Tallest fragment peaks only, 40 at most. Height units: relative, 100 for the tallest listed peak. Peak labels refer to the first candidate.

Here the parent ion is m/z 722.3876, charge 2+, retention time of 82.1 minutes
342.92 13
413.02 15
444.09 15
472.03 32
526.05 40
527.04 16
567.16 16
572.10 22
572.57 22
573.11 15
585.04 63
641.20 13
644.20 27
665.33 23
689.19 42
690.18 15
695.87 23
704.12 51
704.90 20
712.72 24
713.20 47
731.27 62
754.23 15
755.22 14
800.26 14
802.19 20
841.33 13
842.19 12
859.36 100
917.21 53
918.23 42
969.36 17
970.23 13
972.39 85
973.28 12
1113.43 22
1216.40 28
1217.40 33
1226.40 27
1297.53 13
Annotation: y6 644.20, y7 +S 731.27, y8 +Q 859.36, y9 +L 972.39, b5 472.03, b6 +L 585.04, b8 +QS 800.26, b11 +AEI 1113.43, b12 +L 1226.40, b13 +A 1297.53, y8-H2O 841.33, b6-H2O 567.16, y4 or a5 444.09, y9 13C 973.28
Leading candidate: GDADLLQSAEILAK
Match probability: 0.99
Modified residues: none
Chemical formula: C62H106N16O23
Calculated mass: 1442.7617 Da
Precursor mass error: -0.7 ppm
Share of listed intensity explained: 44%
Backbone bonds with an ion: 7 of 13
Protein match: TolB-like protein (HLI17_30505, A0A7Y2W8K0)
Measured neutral mass: 1442.761 Da

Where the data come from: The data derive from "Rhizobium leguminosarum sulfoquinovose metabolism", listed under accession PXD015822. Sampled organism(s): Rhizobium cf. leguminosarum. The study examines how Rhizobium leguminosarum metabolises sulfoquinovose by comparing whole-cell proteomes of cultures grown with and without sulfoquinovose. Five biological replicates per growth condition were analysed by label-free quantification. Sample details: material: whole cell lysate; treatment: sulfoquinovose. The peptides come from proteins digested with trypsin. Peptides were fragmented with CID and the spectra were recorded on LTQ Orbitrap Elite. Fragment m/z values are accurate only to about 0.5.